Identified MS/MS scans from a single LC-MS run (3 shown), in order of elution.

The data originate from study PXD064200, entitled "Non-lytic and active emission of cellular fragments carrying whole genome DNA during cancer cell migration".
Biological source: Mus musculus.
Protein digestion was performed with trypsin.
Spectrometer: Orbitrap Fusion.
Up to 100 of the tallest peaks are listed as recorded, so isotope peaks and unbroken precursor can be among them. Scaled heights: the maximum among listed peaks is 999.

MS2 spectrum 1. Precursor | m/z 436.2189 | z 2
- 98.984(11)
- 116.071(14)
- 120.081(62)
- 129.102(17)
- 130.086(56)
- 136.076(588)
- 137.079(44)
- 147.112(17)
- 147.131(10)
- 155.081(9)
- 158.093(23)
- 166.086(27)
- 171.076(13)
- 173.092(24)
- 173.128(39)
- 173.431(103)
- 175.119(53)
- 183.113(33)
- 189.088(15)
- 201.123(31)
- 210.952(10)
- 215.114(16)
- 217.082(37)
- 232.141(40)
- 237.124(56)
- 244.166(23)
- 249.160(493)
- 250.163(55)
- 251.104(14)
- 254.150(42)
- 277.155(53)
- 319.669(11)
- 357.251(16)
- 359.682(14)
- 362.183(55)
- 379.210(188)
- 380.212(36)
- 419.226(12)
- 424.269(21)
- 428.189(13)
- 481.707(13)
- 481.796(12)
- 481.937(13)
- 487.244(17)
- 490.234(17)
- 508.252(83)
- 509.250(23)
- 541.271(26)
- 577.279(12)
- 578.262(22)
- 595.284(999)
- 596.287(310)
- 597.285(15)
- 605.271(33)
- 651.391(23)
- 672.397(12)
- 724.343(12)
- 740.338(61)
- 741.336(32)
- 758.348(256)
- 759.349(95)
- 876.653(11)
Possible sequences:
1. LYSEFGR [secure]
Peak labels: y1 175.119, y2 232.141, y3 379.210, y4 508.252, y5 595.284, y6 758.348, b2 277.155, y1-NH3 158.093, y2-NH3 215.114, y3-NH3 362.183, y5-H2O 577.279, y5-NH3 578.262, y6-H2O 740.338, a2 249.160, int. SE-CO 189.088, int. SE 217.082, int. YS 251.104, imm(F) 120.081, imm(Y) 136.076, imm(Y) 13C 137.079, a2 13C 250.163, y3 13C 380.212, y4 13C 509.250, y5 13C 596.287, y5 13C2 597.285, y6-H2O 13C 741.336, y6 13C 759.349

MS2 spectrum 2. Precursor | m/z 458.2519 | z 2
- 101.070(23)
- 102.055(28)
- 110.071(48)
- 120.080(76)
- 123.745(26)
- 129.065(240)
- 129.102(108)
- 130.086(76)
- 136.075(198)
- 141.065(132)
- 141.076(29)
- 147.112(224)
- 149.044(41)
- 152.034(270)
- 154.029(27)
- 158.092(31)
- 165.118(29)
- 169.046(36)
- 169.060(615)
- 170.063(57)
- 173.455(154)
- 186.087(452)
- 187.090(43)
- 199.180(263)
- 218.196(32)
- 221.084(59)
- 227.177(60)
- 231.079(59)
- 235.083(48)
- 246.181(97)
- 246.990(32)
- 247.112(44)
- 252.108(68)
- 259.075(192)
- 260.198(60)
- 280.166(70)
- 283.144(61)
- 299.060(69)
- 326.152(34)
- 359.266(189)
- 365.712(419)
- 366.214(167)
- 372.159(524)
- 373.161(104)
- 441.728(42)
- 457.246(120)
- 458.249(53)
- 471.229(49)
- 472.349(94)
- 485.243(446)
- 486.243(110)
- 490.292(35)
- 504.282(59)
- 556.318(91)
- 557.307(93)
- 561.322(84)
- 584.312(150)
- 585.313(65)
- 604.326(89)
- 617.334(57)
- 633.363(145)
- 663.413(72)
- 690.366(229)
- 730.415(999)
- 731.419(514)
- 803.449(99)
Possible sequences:
1. GQPC[Carboxymethyl]ILVK [secure]
Peak labels: y1 147.112, y2 246.181, y3 359.266, y4 472.349, y5 633.363, y6 730.415, y6++ 365.712, b2 186.087, y1-H2O 129.102, y1-NH3 130.086, b2-NH3 169.060, a2 158.092, prec++ 458.249, int. IL-CO 199.180, int. IL 227.177, int. PC[Carboxymethyl]-CO 231.079, int. PC[Carboxymethyl] 259.075, int. PC[Carboxymethyl]I 372.159, int. PC[Carboxymethyl]IL 485.243, int. PC[Carboxymethyl]ILV 584.312, imm(Q) 101.070, b2-NH3 13C 170.063, b2 13C 187.090, y6++ 13C 366.214, int. PC[Carboxymethyl]I 13C 373.161, int. PC[Carboxymethyl]IL 13C 486.243, int. PC[Carboxymethyl]ILV 13C 585.313, y6 13C 731.419

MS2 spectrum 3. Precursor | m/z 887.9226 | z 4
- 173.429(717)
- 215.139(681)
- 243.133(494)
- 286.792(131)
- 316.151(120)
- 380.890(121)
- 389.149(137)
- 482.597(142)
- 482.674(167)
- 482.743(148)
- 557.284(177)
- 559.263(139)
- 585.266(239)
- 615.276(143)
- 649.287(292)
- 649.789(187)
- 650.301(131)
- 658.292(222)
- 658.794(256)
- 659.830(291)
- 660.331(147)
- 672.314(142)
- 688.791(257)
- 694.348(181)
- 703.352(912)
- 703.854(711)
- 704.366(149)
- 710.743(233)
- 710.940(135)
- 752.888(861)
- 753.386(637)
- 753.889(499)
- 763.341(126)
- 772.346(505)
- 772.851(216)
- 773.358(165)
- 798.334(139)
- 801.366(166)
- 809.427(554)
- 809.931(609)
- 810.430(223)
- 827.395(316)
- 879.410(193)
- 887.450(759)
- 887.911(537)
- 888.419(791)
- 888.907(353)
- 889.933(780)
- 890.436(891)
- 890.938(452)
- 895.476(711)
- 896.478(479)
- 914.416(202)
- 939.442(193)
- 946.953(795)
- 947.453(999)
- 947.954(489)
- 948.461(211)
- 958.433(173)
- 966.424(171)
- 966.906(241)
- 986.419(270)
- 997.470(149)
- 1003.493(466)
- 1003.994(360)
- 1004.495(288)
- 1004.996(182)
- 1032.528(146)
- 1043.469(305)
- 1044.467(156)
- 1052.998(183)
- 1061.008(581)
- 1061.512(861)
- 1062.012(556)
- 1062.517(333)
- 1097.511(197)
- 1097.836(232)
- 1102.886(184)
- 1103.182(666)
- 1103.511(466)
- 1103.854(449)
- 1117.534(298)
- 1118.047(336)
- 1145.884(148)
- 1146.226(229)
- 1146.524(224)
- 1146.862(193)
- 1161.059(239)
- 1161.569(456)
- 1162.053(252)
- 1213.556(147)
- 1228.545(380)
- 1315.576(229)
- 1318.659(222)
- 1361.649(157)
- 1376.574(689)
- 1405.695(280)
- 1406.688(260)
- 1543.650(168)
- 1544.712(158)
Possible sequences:
1. IESSSSHVSEGQSLDLNC[Carboxymethyl]LVSGQTHPQISWHK [secure]
Peak labels: y4 557.284, y7 895.476, y8 1032.528, y11 1318.659, y11++ 659.830, y12 1405.695, y12++ 703.352, y13++ 752.888, y14++ 809.427, y15++ 889.933, y16++ 946.953, y17++ 1003.493, y18++ 1061.008, y19++ 1117.534, y20++ 1161.059, y24++ 1361.649, y31+++ 1145.884, b2 243.133, b8 827.395, b9 914.416, b10 1043.469, b12 1228.545, b13 1315.576, b13++ 658.292, b15++ 772.346, b18++ 966.424, y12-H2O++ 694.348, b13-H2O++ 649.287, b15-H2O++ 763.341, a2 215.139, int. VSE 316.151, int. LNC[Carboxymethyl] 389.149, b13-H2O++ 13C 649.789, b13++ 13C 658.794, y11++ 13C 660.331, y12++ 13C 703.854, y13++ 13C 753.386, y13++ 13C2 753.889, b15++ 13C 772.851, b15++ 13C2 773.358, y14++ 13C 809.931, y14++ 13C2 810.430, y15++ 13C 890.436, y15++ 13C2 890.938, y7 13C 896.478, y16++ 13C 947.453, y16++ 13C2 947.954, y16++ 13C3 948.461, y17++ 13C 1003.994, y17++ 13C2 1004.495, y17++ 13C3 1004.996, b10 13C 1044.467, y18++ 13C 1061.512, y18++ 13C2 1062.012, y18++ 13C3 1062.517, y31+++ 13C 1146.226, y20++ 13C 1161.569, y12 13C 1406.688